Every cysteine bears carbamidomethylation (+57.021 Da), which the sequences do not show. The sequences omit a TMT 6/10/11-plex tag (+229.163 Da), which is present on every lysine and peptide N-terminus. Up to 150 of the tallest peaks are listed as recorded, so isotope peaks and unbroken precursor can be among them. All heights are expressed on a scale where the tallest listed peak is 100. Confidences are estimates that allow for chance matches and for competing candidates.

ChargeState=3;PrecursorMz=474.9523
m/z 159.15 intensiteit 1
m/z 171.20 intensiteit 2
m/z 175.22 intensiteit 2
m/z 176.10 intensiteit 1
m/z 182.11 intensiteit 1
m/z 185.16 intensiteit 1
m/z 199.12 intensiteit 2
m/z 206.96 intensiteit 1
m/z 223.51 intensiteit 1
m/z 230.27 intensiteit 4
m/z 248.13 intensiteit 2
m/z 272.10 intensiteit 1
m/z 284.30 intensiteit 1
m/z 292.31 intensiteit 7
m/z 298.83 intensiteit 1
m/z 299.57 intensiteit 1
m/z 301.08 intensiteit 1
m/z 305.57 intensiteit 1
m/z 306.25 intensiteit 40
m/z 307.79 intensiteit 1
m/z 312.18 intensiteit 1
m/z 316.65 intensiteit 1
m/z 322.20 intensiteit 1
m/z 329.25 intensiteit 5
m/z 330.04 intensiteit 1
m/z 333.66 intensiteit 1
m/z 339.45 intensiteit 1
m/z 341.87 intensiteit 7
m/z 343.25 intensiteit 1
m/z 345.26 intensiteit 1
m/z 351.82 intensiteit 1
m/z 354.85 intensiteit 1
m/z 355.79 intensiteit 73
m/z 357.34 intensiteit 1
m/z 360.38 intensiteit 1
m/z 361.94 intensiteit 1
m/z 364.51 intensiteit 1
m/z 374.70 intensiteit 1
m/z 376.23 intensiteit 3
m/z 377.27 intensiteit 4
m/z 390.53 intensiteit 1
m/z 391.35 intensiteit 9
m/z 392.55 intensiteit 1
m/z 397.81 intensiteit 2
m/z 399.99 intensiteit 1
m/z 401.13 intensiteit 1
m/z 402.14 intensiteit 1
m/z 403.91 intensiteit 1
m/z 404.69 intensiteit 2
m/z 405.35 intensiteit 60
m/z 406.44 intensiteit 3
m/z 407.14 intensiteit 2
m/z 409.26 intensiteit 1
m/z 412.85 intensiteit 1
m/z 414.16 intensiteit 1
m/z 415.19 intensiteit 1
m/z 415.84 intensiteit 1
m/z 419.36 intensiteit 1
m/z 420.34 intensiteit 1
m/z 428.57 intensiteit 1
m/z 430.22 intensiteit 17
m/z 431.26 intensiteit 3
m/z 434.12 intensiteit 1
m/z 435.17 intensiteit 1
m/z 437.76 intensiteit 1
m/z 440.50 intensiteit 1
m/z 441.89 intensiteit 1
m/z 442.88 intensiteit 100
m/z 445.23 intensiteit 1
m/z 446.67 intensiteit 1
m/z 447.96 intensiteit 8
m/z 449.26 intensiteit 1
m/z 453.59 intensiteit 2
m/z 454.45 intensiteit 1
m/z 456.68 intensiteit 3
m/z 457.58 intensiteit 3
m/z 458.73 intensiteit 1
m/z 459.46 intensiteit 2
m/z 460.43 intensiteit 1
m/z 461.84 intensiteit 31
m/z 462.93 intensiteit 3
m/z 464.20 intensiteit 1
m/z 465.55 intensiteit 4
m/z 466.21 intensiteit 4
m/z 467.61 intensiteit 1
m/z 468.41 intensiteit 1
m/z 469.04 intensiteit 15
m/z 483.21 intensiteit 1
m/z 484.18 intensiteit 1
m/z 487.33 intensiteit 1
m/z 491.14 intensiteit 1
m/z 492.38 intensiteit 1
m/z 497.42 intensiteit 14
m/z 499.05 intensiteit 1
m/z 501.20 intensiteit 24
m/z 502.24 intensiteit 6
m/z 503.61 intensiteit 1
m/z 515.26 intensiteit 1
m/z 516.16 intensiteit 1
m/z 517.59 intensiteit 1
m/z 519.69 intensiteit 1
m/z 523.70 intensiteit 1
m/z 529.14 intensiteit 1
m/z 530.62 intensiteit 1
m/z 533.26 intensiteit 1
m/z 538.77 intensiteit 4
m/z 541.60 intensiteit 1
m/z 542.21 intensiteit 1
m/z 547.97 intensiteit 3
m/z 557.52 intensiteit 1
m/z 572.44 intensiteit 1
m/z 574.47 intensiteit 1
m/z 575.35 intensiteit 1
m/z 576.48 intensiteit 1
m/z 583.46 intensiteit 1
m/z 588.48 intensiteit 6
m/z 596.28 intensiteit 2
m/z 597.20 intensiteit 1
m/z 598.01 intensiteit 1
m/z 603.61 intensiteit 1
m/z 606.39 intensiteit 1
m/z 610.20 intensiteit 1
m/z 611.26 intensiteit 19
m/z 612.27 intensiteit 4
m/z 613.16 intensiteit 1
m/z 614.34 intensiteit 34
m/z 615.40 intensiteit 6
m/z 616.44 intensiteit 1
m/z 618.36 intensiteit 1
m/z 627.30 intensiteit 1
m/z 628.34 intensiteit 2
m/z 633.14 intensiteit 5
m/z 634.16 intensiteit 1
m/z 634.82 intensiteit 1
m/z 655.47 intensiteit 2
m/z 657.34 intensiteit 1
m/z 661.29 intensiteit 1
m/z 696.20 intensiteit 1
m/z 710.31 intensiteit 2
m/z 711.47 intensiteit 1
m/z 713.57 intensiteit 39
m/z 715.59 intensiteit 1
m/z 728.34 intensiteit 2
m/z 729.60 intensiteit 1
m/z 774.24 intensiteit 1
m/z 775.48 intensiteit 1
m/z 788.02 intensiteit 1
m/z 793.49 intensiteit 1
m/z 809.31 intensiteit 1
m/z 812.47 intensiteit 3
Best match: FPHVVIATPGR
Confidence in the match: 99%
Modified residues: only the fixed ones | Molecular formula: C64[13C]4H108N17[15N]O15 | Cleavages seen: 7 of 10 | Protein: DEAD-box ATP-dependent RNA helicase 36 (PAPYR_1200, A0ABQ8UUC5) | Residues: 153-163 | Taxon: Paratrimastix pyriformis | Observed mass: 1421.835 Da | Order taken from the database: P2-H3, P9-R11
Fragment ions: 355.79 [b4²⁺]; 405.35 [b5²⁺]; 306.25 [b3²⁺]; 713.57 [y7]; 614.34 [y6]; 461.84 [b6²⁺]; 501.20 [y5]; 611.26 [b3]; 430.22 [y4]; 469.04 [precursor-H2O³⁺]; 497.42 [b7²⁺]; 615.40 [y6 M+1]; 502.24 [y5 M+1]; 329.25 [y3]; 377.27 [b1]; 612.27 [b3 M+1]; 547.97 [b8²⁺]; 431.26 [y4 M+1]; 812.47 [y8]; 710.31 [b4]; 711.47 [b4 M+1]

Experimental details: The sample was taken from Paratrimastix pyriformis. Conditions of this sample: material: cells; tmt channels: differential centrifugation subcellular fractions (LOPIT). The sample was digested using trypsin. Fragmentation by CID; spectra measured on Orbitrap Fusion. The fragment scans are low resolution (about ±0.5 m/z).